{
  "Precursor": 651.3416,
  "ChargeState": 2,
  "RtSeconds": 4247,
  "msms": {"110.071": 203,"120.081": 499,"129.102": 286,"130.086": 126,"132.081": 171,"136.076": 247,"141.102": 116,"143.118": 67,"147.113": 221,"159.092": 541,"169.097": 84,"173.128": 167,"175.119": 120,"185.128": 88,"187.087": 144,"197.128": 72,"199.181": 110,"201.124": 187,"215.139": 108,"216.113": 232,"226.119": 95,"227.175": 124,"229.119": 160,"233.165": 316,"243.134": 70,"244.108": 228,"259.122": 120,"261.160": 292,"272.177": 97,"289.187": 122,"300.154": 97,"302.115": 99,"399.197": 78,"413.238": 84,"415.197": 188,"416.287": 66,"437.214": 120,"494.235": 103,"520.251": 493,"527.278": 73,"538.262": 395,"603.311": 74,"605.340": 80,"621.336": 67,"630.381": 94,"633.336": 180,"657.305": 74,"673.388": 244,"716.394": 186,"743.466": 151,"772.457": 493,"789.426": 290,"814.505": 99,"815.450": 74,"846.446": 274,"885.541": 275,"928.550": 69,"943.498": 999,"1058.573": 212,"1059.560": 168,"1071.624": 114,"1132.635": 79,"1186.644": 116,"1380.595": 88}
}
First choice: GWDEALDLIAAK (confidence 0.99)
Modifications: none
Share of listed intensity explained: 21%
Backbone bonds with an ion: 6 of 11
Observed mass: 1300.669 Da
Peptide ends: one end was not made by the enzyme
Peak assignments:
  129.102 y1-H2O
  130.086 y1-NH3
  147.113 y1
  159.092 immonium W
  201.124 y2-NH3
  216.113 a2
  244.108 b2
  289.187 y3
  630.381 y6
  743.466 y7
  814.505 y8
  1058.573 y10

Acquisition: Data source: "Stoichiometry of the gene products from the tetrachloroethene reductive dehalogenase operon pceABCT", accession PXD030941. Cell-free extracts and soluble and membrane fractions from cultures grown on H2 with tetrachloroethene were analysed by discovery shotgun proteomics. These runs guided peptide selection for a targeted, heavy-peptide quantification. Protease used: trypsin. Data acquired on Orbitrap Exploris 480.